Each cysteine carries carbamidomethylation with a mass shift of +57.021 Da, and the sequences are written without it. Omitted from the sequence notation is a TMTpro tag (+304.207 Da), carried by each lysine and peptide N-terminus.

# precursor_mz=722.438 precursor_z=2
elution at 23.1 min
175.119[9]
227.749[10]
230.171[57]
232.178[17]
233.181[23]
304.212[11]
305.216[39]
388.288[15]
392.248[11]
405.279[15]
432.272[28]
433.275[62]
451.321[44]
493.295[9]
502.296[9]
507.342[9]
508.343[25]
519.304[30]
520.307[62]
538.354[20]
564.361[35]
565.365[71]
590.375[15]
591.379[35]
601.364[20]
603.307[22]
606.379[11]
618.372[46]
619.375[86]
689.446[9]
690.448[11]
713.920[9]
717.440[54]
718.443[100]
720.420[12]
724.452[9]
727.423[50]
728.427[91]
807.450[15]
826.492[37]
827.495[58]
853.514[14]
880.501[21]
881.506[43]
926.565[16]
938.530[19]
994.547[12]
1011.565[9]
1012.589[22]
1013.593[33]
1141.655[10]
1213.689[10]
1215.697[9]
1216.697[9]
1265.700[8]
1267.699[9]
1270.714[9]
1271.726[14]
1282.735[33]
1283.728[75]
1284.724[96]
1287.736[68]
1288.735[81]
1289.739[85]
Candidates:
  STLNSVSK | 90%
PTMs: only the fixed ones | Calculated monoisotopic mass: 1442.8590 Da | Intensity explained: 9% | Bond coverage: 7 of 7 | Protein's organism: Homo sapiens | Neutral mass: 1442.861 Da | Order taken from the database: none
Labelled peaks:
* 451.321 = y1
* 538.354 = y2
* 724.452 = y4
* 392.248 = b1
* 493.295 = b2
* 606.379 = b3
* 720.420 = b4
* 807.450 = b5
* 713.920 = parent-NH3 2+
* 305.216 = whole tag

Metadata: Sample origin: Homo sapiens. Conditions of this sample: material: cells. The protein sample was treated with trypsin for digestion. Precursors were fragmented using HCD.